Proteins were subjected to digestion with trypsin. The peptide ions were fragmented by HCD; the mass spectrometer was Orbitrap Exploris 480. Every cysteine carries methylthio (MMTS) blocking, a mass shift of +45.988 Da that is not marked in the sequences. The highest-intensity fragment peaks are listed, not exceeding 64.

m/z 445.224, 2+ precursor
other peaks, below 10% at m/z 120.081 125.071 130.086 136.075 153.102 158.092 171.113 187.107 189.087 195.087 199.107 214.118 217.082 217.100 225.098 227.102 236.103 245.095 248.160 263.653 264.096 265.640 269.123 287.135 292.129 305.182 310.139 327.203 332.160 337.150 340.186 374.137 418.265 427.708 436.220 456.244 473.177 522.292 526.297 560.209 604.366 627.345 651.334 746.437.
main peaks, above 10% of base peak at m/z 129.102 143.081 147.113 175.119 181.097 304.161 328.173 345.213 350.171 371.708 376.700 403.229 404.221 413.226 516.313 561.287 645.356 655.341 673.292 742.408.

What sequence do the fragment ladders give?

The 2+ precursor ion, m/z 445.224, has neutral mass 888.433 Da.

Here is the y series, read from the C-terminus and starting from water plus a proton (19.018):
y1 175.119: +156.101 = R
y2 304.161: +129.042 = E
y3 403.229: +99.068 = V
y4 516.313: +113.084 = L/I
y5 645.356: +129.043 = E
y6 742.408: +97.052 = P
What is left from the last y ion to MH+: 147.03 = M(+15.99)

b ladder, starting at 1.007 for a proton, read from the N-terminus:
b2 245.095: +244.088 = tentatively D + E, or M(+15.99) + P, order unknown
b3 374.137: +129.042 = E

Calculated mass 888.438 Da; matched peptide M[Oxidation]PEIVER. Telling L from I takes more than these masses.

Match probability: 99%
Peak identities: 158.092 [y1-NH3], 175.119 [y1], 181.097 [b2-CH4SO], 217.100 [a2], 245.095 [b2], 287.135 [y2-NH3], 304.161 [y2], 310.139 [b3-CH4SO], 340.186 [PEI internal], 371.708 [y6^2], 374.137 [b3], 403.229 [y3], 413.226 [precursor-CH4SO^2], 436.220 [precursor-H2O^2], 516.313 [y4], 522.292 [b5-CH4SO], 627.345 [y5-H2O], 645.356 [y5], 651.334 [b6-CH4SO], 742.408 [y6]
Further peaks fit a co-eluting peptide: AAAASVLASK, 2+, precursor 444.76. Ions: 143.081 [b2], 147.113 [y1], 214.118 [b3], 305.182 [y3], 418.265 [y4], 604.366 [y6], 746.437 [y8]